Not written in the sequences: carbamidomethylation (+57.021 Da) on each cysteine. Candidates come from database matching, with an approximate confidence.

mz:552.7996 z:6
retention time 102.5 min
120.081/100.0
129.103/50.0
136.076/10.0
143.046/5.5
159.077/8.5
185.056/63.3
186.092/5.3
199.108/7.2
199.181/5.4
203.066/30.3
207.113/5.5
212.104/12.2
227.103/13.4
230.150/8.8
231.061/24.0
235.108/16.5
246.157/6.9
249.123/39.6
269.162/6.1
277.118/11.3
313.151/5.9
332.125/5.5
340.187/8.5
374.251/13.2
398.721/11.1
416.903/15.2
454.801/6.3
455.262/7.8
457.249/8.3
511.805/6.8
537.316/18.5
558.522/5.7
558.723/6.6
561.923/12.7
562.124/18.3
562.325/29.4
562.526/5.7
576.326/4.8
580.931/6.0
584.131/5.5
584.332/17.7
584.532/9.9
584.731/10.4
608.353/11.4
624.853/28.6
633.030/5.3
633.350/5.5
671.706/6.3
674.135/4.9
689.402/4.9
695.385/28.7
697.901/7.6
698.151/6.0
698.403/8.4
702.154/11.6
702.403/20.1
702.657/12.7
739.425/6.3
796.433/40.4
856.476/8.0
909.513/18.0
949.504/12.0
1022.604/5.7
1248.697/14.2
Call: DDFEPNTIKKLLGESFTKPEIITSAYKAR
ID confidence: 0.99
Theoretical neutral mass: 3310.7449 Da
Matched intensity: 60%
Backbone bonds with an ion: 14 of 28
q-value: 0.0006
From protein: Kinesin-like protein KIF20B isoform X1 (LOC113499871, A0A7E5W7P1)
Observed mass: 3310.754 Da
Termini: one end was not made by the enzyme
Residues the ladder does not order: F3-L12, G13-E14, S15-F16, T17-K18, A28-R29
Assigned peaks:
120.081: F immonium
136.076: Y immonium
159.077: int. SA
199.108: int. EP-CO
203.066: a2
207.113: int. SF-CO
212.104: int. PN
227.103: int. EP
230.150: int. TK
231.061: b2
235.108: int. SF
246.157: y2
249.123: int. FT
269.162: y4^2
277.118: int. FE
313.151: int. PNT
340.187: int. PEI
374.251: y3
398.721: y7^2
416.903: y11^3
455.262: y8^2
511.805: y9^2
537.316: y4
576.326: y10^2
608.353: y5
624.853: y11^2
695.385: y6
739.425: y13^2
796.433: y7
856.476: y15^2
909.513: y8
949.504: y17^2
1022.604: y9
1248.697: y11

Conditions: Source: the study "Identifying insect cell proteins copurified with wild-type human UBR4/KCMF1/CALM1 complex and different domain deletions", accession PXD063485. Sampled organism(s): Trichoplusia ni. Sample details: strain: High Five cells; material: purified recombinant human UBR4/KCMF1/CALM1 complex with copurified insect proteins; extract: HisTrap affinity and size-exclusion purification. The proteins were cleaved with Asp-N. Fragmentation was carried out by HCD, with Orbitrap Exploris 480 as the instrument.